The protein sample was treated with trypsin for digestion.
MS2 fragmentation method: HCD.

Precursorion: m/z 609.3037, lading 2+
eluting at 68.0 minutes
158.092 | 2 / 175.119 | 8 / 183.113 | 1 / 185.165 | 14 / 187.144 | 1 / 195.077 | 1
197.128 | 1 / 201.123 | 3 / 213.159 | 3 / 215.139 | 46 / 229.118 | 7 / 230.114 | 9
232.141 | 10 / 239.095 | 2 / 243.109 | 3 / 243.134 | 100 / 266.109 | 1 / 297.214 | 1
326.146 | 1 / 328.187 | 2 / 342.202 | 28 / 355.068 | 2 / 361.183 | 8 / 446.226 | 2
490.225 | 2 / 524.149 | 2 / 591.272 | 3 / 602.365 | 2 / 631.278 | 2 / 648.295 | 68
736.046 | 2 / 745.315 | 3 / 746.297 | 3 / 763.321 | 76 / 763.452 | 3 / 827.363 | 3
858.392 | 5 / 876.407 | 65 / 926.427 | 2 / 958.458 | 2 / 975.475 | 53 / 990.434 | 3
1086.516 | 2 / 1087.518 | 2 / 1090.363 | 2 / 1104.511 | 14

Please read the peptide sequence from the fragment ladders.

The neutral mass calculated from the precursor m/z 609.3037 and charge 2+ is 1216.593 Da.

y series, C-terminal residue first, counted from water plus a proton (19.018):
y1 175.119: +156.101 = R
y2 232.141: +57.022 = G
y3 361.183: +129.042 = E
y4 490.225: +129.042 = E
y5 591.272: +101.047 = T
y6 648.295: +57.023 = G
y7 763.321: +115.026 = D
y8 876.407: +113.086 = L/I
y9 975.475: +99.068 = V
y10 1104.511: +129.036 = E
Last y -> MH+ (whole peptide): 113.09 = L/I

b series | from N-terminus | start H+ (1.007):
b2 243.134: +242.127 = perhaps E + L/I, or K + N (order unknown)
b3 342.202: +99.068 = V

The spectrum is assigned to IEVIDGTEEGR, calculated mass 1216.594 Da. These steps cannot tell L from I.

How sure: very high
Peak identities: 158.092 -> y1-NH3; 175.119 -> y1; 185.165 -> int(VI-CO); 201.123 -> int(EV-CO); 213.159 -> int(VI); 215.139 -> a2; 229.118 -> int(EV); 232.141 -> y2; 243.134 -> b2; 328.187 -> int(VID); 342.202 -> b3; 361.183 -> y3; 490.225 -> y4; 591.272 -> y5; 648.295 -> y6; 745.315 -> y7-H2O; 746.297 -> y7-NH3; 763.321 -> y7; 858.392 -> y8-H2O; 876.407 -> y8; 975.475 -> y9; 1104.511 -> y10